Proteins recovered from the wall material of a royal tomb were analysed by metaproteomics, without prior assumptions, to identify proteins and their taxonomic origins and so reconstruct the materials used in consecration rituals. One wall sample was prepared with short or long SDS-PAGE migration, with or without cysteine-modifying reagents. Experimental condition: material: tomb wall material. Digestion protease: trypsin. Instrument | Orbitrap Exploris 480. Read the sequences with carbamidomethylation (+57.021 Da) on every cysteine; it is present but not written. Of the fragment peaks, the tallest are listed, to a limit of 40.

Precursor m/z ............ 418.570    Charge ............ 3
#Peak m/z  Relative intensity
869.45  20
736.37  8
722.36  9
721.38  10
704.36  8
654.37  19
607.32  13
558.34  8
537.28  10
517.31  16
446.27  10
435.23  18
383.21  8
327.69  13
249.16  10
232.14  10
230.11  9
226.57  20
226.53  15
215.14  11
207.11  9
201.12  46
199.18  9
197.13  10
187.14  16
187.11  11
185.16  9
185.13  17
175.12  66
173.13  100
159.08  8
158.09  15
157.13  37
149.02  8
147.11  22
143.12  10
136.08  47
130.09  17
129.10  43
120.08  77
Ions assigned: {"175.12": "y1 +R", "446.27": "y4 +LGT", "517.31": "y5 +A", "654.37": "y6 +H", "327.69": "y6 2+", "869.45": "y8 +SQ", "435.23": "y8 2+", "201.12": "b2 +SL", "158.09": "y1-NH3", "173.13": "a2", "157.13": "internal-LA-CO", "159.08": "internal-GT", "185.13": "internal-LA"}
Proposed sequence: SLAISQHALGTR
Estimated probability: 0.99
Could also be: none in contention
Mods: none | Bonds covered: 6 of 11 | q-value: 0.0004